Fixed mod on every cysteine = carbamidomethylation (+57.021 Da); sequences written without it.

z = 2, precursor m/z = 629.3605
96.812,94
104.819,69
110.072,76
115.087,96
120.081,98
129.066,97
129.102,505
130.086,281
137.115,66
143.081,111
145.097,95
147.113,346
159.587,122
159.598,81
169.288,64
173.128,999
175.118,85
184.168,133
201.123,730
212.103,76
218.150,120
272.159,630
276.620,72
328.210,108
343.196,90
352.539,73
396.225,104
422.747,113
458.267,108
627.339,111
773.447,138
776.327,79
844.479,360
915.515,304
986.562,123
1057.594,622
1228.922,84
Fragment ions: AA-CO internal = 115.087, AG internal = 129.066, y1-H2O = 129.102, y1-NH3 = 130.086, AA internal = 143.081, y1 = 147.113, a2 = 173.128, b2 = 201.123, y2 = 218.150, b3 = 272.159, b4 = 343.196, b5-H2O = 396.225, y8++ = 422.747, y9++ = 458.267, y7 = 773.447, y8 = 844.479, y9 = 915.515, y10 = 986.562, y11 = 1057.594
Candidate peptides: {"SLAAAAGKQELAK": "near certain"}
Modifications: none
Chemical formula: C54H96N16O18
Precursor error: -1.9 ppm
Intensity explained: 79%
Bonds covered: 7 of 12
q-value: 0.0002

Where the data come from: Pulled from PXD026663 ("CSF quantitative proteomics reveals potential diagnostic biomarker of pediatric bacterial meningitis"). The sample originates from Homo sapiens. Conditions of this sample: material: cerebrospinal fluid. Digestion of the proteins employed trypsin. Data acquired on Q Exactive. The peak lists were processed by MaxQuant, which moves fragments of known charge to their 1+ m/z.